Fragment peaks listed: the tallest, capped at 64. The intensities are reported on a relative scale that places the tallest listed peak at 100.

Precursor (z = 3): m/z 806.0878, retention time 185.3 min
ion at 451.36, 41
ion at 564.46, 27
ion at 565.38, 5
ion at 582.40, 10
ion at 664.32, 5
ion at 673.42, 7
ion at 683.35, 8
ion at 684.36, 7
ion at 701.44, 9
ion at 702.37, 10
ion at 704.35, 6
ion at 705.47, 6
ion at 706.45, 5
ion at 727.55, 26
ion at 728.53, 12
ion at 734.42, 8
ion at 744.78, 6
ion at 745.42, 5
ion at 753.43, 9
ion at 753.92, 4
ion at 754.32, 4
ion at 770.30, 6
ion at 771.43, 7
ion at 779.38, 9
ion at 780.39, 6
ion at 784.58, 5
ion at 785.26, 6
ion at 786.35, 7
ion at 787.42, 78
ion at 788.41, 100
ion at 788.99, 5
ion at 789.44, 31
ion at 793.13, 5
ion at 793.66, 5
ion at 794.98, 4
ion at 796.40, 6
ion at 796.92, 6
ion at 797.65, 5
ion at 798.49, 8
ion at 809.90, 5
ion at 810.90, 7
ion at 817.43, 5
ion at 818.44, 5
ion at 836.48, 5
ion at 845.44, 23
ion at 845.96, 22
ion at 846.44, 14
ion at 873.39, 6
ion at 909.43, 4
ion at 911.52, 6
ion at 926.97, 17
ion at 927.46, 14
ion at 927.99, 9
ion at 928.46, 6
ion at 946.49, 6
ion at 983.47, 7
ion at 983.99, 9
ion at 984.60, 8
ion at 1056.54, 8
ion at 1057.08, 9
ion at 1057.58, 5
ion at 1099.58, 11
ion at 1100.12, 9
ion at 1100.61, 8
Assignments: 451.36 is y1 +K(itraq8); 564.46 is y2 +L; 727.55 is y3 +Y; 798.49 is y4 +A; 911.52 is y5 +L; 704.35 is b6; 817.43 is b7 +I; 946.49 is b8 +E; 753.43 is b13++; 845.44 is b15++ +LA; 926.97 is b16++ +Y; 565.38 is y2 isotope; 728.53 is y3 isotope
Peptide matches: {"ADLEM(ox)QIESLTEELAYLK(itraq8)": "90%"}
Elemental formula: C99[13C]7H174N23[15N]O37S
Calculated mass: 2415.2398 Da
Matched intensity: 26%
Cleavages seen: 8 of 17
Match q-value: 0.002
Source protein: Keratin, type I cytoskeletal 10 (KRT10, P13645)
Residues: 267-284
Species: Homo sapiens
Precursor neutral mass: 2415.242 Da
Residues whose order the peaks leave open: A1-Q6, S9-E13

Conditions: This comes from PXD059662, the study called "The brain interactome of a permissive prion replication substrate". The biological source of the sample is Mus musculus. Experimental condition: material: brain; treatment: in vivo formaldehyde crosslinking (transcardiac perfusion); extract: anti-PrP immunoprecipitation eluate (HuM-D18 Fab), tryptic peptides. Digestion protease: trypsin. Spectra were acquired by CID fragmentation; the instrument was Orbitrap Fusion. The fragment scans are low resolution (about ±0.5 m/z).